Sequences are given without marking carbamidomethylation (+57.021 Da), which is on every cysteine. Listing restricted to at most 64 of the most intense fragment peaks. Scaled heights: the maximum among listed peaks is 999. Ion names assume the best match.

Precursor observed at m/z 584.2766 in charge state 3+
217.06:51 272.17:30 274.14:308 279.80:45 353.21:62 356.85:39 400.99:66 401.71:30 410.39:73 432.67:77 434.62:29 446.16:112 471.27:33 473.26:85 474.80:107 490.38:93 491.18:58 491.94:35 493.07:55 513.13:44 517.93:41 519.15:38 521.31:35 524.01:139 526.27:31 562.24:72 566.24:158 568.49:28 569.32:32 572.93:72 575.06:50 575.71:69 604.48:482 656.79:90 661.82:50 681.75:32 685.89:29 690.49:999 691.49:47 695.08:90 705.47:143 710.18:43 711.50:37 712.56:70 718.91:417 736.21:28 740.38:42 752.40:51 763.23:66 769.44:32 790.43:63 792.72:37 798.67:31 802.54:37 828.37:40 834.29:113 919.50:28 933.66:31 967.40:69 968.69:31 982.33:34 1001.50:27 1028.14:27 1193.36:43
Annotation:
- 217.06: b2-H3PO4
- 274.14: b3-H3PO4
- 446.16: b5-H3PO4
- 471.27: b10-H3PO4++
- 490.38: y10++
- 568.49: y5
- 604.48: y12++
- 656.79: b14-H3PO4++
- 661.82: y13++
- 690.49: y14++
- 705.47: b15-H3PO4++
- 712.56: y7
- 718.91: y15++
- 828.37: b9-H3PO4
Sequence: S[Phospho]FGGDDLPGLGSARPPK, 99%
Calculated monoisotopic mass: 1749.8087 Da; Error: -0.4 ppm; Observed mass: 1749.808 Da; Residues the ladder does not order: S1-F2, D6-L7, P8-L10, G11-S12, A13-K17

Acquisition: The study asks which phosphorylation events depend on the kinase TAR1 in Chlamydomonas reinhardtii under photoautotrophic nitrogen-deficient conditions with air containing 5% CO2. Wild type, the tar1-1 mutant and a third line (C1, probably a complemented line) were sampled at 0, 0.5 and 6 h, with four replicates each, for phosphoproteomics. Conditions of this sample: organism: Chlamydomonas reinhardtii; material: cells; genotype: tar1-1 mutant; medium: photoautotrophic, nitrogen-deficient, air with 5% CO2. The enzyme used for digestion was trypsin. Mass spectrometer: LTQ Orbitrap. Fragments were measured at unit resolution, so match them within 0.5 m/z.